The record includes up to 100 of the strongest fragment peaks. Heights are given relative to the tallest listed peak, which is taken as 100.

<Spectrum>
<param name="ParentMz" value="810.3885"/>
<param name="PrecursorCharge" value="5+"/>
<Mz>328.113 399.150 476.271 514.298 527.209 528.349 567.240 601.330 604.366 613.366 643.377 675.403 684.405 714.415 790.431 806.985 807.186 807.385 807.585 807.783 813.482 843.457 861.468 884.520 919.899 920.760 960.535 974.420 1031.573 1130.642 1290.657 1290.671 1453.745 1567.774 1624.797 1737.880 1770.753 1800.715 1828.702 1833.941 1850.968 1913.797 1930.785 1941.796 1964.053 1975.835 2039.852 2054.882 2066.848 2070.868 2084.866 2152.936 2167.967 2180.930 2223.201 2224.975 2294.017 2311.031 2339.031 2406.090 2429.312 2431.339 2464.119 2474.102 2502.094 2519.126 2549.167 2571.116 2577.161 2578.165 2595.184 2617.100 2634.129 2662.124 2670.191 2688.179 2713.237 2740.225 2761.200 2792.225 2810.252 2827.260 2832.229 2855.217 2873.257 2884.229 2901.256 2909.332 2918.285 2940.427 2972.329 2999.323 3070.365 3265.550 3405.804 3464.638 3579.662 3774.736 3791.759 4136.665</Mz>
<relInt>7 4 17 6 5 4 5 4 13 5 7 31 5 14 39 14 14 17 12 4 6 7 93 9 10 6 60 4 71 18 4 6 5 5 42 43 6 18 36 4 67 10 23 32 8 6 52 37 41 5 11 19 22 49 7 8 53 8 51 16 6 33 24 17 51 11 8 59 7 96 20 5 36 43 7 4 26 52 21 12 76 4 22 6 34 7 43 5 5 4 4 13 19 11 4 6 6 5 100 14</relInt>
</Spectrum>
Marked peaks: y4 at 476.271 | y5 +K at 604.366 | y6 +A at 675.403 | y7 +D at 790.431 | y8 +A at 861.468 | y9 +V at 960.535 | y10 +A at 1031.573 | y11 +V at 1130.642 | y12 +C[Carbamidomethyl] at 1290.671 | y13 +Y at 1453.745 | y14 +N at 1567.774 | y15 +G at 1624.797 | y16 +L at 1737.880 | y17 +L at 1850.968 | y18 +I at 1964.053 | y27 at 3265.550 | y29 +AQ at 3464.638 | y30 +D at 3579.662 | y32 +PD at 3791.759 | b16 at 2084.866 | b18 +IL at 2311.031 | b21 +LGN at 2595.184 | b23 +YC[Carbamidomethyl] at 2918.285 | y8-H2O at 843.457 | y17-NH3 at 1833.941 | y32-NH3 at 3774.736 | b5-NH3 at 567.240 | b14-NH3 at 1770.753 | b15-NH3 at 1930.785 | b16-H2O at 2066.848 | b17-NH3 at 2180.930 | b18-NH3 at 2294.017 | b19-H2O at 2406.090 | b20-NH3 at 2464.119 | b21-H2O at 2577.161 | b21-NH3 at 2578.165 | b22-H2O at 2740.225 | b23-NH3 at 2901.256 | b24-H2O at 2999.323 | b25-H2O at 3070.365 | parent-NH3^5 at 806.985 | int(PDD) at 328.113 | int(PDDA) at 399.150 | int(PDDAQ) at 527.209 | parent-NH3^5 M+1 at 807.186 | parent-NH3^5 M+2 at 807.385 | parent-NH3^5 M+3 at 807.585
Match: QKPDDAQYYC[Carbamidomethyl]QRAYC[Carbamidomethyl]HILLGNYC[Carbamidomethyl]VAVADAKKSLE, very strong, 99%
Modified residues: carbamidomethylation on C10, carbamidomethylation on C15 and carbamidomethylation on C23; Calculated mass: 4046.9077 Da; Protein match: Protein SGT1 homolog (SUGT1, Q9Y2Z0); Location: 40-73; Protein's organism: Homo sapiens; Observed mass: 4046.906 Da; Residues whose order the peaks leave open: Q1-K2, P3-D4, A6-Q7, Y8-H16, K31-E34

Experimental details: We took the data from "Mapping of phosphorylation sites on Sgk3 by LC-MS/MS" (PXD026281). Sampled organism(s): Homo sapiens. Sample details: strain: HEK 293T cells (expression host); material: purified recombinant Sgk3 protein; extract: GluC digest. Protein cleavage by Glu-C. The instrument in this experiment was Q Exactive. Note that fragments of known charge are reported as if singly charged.